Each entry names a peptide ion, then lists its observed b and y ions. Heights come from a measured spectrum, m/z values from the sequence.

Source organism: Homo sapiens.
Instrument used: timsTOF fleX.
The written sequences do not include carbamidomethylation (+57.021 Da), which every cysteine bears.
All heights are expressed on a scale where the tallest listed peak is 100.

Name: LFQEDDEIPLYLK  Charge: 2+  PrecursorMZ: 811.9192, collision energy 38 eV
746.481 61 "y6",
748.315 58 "b6",
875.524 11 "y7",
877.357 75 "b7",
990.441 96 "b8",
990.551 100 "y8",
1105.578 92 "y9",
1200.578 54 "b10",
1234.620 29 "y10"

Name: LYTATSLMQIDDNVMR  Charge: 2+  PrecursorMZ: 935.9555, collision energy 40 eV
749.325 100 "y6",
862.409 78 "y7",
881.444 67 "b8",
990.467 81 "y8",
1009.502 59 "b9",
1121.508 85 "y9",
1122.586 20 "b10",
1234.592 20 "y10"

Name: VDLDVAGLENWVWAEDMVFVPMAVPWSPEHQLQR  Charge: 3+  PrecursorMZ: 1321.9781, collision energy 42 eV
887.956 100 "y15(2+)",
907.474 68 "y7",
912.467 58 "b9",
961.491 61 "y16(2+)",
1026.510 41 "b10",
1212.589 15 "b11",
1327.138 39 "y22(2+)"

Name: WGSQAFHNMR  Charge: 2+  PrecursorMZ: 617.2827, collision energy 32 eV
903.425 64 "y7",
928.406 100 "b8",
990.457 90 "y8",
1047.479 74 "y9",
1059.447 26 "b9"

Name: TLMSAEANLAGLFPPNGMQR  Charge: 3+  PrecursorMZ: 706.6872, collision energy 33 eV
799.388 18 "y7",
931.455 80 "b9",
946.456 100 "y8",
1002.492 71 "b10",
1059.514 74 "b11",
1059.540 48 "y9",
1116.562 91 "y10"

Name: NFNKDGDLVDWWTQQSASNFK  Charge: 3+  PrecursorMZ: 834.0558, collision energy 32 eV
653.325 73 "y6",
796.362 63 "b13(2+)",
860.392 73 "b14(2+)",
904.416 32 "b8",
909.442 57 "y8",
924.421 76 "b15(2+)",
941.442 43 "y16(2+)",
967.937 45 "b16(2+)",
998.955 72 "y17(2+)",
1003.456 50 "b17(2+)",
1003.484 48 "b9",
1010.490 100 "y9",
1046.972 88 "b18(2+)",
1063.003 15 "y18(2+)",
1118.511 59 "b10",
1196.569 70 "y10"

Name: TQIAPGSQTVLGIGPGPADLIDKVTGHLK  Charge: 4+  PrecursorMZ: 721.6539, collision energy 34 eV
865.994 68 "y17(2+)",
884.447 36 "b9",
894.504 100 "y18(2+)",
897.515 89 "y8",
951.046 60 "y19(2+)",
983.516 87 "b10",
1000.581 51 "y20(2+)",
1010.599 35 "y9",
1051.104 21 "y21(2+)",
1153.621 68 "b12"

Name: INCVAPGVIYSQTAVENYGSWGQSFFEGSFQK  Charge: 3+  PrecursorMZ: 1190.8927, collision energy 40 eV
796.362 61 "y14(2+)",
811.413 96 "b8",
924.497 96 "b9",
989.473 37 "y8",
999.437 84 "y17(2+)",
1048.971 82 "y18(2+)",
1076.505 89 "y9",
1087.560 18 "b10",
1135.013 84 "y20(2+)",
1174.593 47 "b11",
1261.585 46 "y11",
1302.651 100 "b12"

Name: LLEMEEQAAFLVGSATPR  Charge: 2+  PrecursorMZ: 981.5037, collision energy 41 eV
800.462 87 "y8",
873.402 50 "b7",
944.439 91 "b8",
947.531 100 "y9",
1015.477 49 "b9",
1018.568 67 "y10",
1089.605 36 "y11"

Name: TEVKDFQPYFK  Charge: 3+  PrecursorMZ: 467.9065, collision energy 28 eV
573.288 90 "b5",
720.356 23 "b6",
848.415 68 "b7",
944.451 100 "y7",
945.468 73 "b8",
1072.546 40 "y8"